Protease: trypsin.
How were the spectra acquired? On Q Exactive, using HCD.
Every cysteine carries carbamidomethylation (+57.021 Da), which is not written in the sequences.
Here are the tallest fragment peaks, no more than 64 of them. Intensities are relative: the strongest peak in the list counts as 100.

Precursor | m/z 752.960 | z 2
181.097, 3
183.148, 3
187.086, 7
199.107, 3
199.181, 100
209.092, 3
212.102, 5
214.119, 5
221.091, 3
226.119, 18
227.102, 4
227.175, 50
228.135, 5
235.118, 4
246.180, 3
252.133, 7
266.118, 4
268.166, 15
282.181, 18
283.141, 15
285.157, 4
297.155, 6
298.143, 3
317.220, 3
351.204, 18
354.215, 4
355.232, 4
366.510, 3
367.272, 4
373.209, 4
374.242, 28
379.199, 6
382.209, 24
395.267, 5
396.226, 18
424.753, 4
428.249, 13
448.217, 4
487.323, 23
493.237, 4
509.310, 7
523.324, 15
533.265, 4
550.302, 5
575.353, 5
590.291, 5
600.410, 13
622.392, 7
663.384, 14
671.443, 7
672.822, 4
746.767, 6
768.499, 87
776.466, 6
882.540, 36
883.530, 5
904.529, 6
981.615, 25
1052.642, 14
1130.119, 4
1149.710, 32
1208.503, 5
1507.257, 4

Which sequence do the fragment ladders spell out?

Converting the precursor at m/z 752.960 (2+) to neutral mass gives 1503.905 Da.

y-ion series, C-terminus onward, starting at 19.018 (water plus a proton):
y2 246.180: +227.162 = a gap that may be K + V (this step gives no order)
y3 317.220: +71.040 = A
y4 374.242: +57.022 = G
y5 487.323: +113.081 = L/I
y6 600.410: +113.087 = L/I
y7 671.443: +71.033 = A
y8 768.499: +97.056 = P
y9 882.540: +114.041 = N
y10 981.615: +99.075 = V
y11 1052.642: +71.027 = A
y12 1149.710: +97.068 = P
Between the last y ion and the whole peptide (MH+): 355.20 = a gap (residues unknown)

Combined: {355.20}PAVNPALLGA{227.162}. These steps give only the mass of each gap. Any L could be I.

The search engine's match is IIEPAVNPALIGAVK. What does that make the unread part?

IIE weighs 355.211, for the gap of 355.20.
VK weighs 227.163, for the gap of 227.162.
The peptide's calculated mass is 1503.902 Da.

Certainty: 99%
Fragment assignments:
- internal-EP-CO, 199.107
- a2, 199.181
- internal-EP-H2O, 209.092
- internal-NP, 212.102
- internal-VN, 214.119
- internal-EP, 227.102
- b2, 227.175
- internal-GAV, 228.135
- y2, 246.180
- internal-PAV, 268.166
- internal-PAL, 282.181
- internal-NPA, 283.141
- internal-AVN, 285.157
- internal-EPA, 298.143
- y3, 317.220
- internal-ALIG, 355.232
- y4, 374.242
- internal-PAVN, 382.209
- internal-PALI, 395.267
- internal-NPAL, 396.226
- y5, 487.323
- internal-PALIGA, 523.324
- internal-PAVNPA, 550.302
- y12(2+), 575.353
- y6, 600.410
- y7, 671.443
- y8, 768.499
- y9, 882.540
- y10, 981.615
- y11, 1052.642
- y12, 1149.710